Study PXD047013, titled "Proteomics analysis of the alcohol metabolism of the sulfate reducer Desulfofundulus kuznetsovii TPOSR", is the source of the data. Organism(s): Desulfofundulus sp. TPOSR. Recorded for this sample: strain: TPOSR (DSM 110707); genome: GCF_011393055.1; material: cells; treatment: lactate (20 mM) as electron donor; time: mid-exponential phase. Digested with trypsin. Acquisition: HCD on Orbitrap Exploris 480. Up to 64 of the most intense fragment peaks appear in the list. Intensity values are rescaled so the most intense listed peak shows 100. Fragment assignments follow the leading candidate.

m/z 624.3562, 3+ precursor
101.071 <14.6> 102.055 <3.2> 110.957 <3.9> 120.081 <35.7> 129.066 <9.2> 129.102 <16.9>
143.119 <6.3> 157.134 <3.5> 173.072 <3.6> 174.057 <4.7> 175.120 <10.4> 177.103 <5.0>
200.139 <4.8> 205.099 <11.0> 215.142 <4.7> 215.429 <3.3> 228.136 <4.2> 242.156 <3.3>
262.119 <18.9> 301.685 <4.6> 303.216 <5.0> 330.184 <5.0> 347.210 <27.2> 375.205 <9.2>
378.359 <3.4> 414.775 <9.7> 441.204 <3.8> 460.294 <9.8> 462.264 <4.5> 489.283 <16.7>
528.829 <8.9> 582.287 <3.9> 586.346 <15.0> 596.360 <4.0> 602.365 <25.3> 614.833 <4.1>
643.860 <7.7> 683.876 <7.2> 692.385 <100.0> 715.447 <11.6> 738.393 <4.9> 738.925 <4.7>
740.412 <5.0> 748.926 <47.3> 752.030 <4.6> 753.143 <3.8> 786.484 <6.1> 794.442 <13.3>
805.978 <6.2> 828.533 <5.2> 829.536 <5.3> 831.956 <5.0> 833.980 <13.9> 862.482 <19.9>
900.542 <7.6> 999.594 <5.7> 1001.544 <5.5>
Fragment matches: 120.081: F immonium | 175.120: y1 | 177.103: a2 | 205.099: b2 | 228.136: int GGI | 262.119: b3 | 301.685: y5++ | 347.210: a4 | 375.205: b4 | 414.775: y7++ | 528.829: y9++ | 586.346: y10++ | 602.365: y5 | 643.860: y11++ | 683.876: y12-NH3++ | 692.385: y12++ | 715.447: y6 | 740.412: y13-NH3++ | 748.926: y13++ | 828.533: y7 | 829.536: y7 iso1 | 833.980: y15++ | 862.482: y16++
Best candidate: FGGILPDDLDLITGRLR
Estimated probability: 0.99
Competing matches: none close
Explained intensity: 66%
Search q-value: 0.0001
Order not shown by the fragments: L9-D10, T13-L16